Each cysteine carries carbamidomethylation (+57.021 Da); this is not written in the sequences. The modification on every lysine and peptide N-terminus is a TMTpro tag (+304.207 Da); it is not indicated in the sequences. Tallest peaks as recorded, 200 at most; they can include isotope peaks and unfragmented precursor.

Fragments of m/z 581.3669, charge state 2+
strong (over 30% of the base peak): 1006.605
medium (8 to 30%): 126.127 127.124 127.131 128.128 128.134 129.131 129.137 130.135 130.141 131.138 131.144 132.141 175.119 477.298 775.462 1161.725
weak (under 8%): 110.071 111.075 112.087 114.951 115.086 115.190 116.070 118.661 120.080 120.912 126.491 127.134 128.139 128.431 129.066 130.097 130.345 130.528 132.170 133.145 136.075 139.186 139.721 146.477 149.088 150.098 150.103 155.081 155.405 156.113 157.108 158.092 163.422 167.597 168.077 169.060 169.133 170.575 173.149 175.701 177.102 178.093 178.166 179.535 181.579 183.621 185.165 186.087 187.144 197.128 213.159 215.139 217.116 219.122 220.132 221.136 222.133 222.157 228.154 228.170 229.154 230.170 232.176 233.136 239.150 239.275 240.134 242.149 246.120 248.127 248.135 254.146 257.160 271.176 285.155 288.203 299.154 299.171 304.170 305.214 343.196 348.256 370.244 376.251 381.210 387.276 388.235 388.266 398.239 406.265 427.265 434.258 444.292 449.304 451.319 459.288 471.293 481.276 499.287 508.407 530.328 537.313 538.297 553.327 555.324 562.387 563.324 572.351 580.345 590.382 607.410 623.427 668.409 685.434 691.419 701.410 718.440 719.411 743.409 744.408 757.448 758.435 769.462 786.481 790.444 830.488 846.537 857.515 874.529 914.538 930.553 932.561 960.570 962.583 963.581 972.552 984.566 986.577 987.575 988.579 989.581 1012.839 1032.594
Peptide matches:
#1 ATIQGVLR 99%
Modifications: only the fixed ones
Backbone bonds with an ion: 7 of 7
Protein match: AP-2 complex subunit alpha-1 (Ap2a1, P17426)
Position in protein: 557-564
Species: Mus musculus
Precursor neutral mass: 1160.719 Da
Order not shown by the fragments: none
Interpreted peaks: imm R-17 112.09, reporter 126.13, reporter 127.12, reporter 127.13, reporter 127.13, reporter 128.13, reporter 128.13, reporter 128.14, reporter 129.13, reporter 129.14, reporter 130.14, reporter 130.14, reporter 131.14, reporter 131.14, reporter 132.14, reporter 133.15, y1-18 157.11, y1-17 158.09, y1 175.12, y2-17 271.18, int(QGV) 285.16, y2 288.20, int(IQG) 299.17, tag ion 305.21, int(TIQ) 343.20, a1 348.26, y3-17 370.24, b1 376.25, int(IQGV) 398.24, y4-17 427.27, y4 444.29, a2 449.30, b2-18 459.29, b2 477.30, y5-17 555.32, a3 562.39, y5 572.35, b3 590.38, y6-17 668.41, y6 685.43, b4-17 701.41, b4 718.44, b5-18 757.45, b5-17 758.44, y7-17 769.46, b5 775.46, y7 786.48, a6 846.54, b6 874.53, precursor 1161.73

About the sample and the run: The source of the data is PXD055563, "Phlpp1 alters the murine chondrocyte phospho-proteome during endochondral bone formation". The sample was prepared from Mus musculus. Sample conditions: material: chondrocytes; extract: total protein (unenriched); fraction: 09. The digestion used trypsin. Spectra from Orbitrap Fusion Lumos.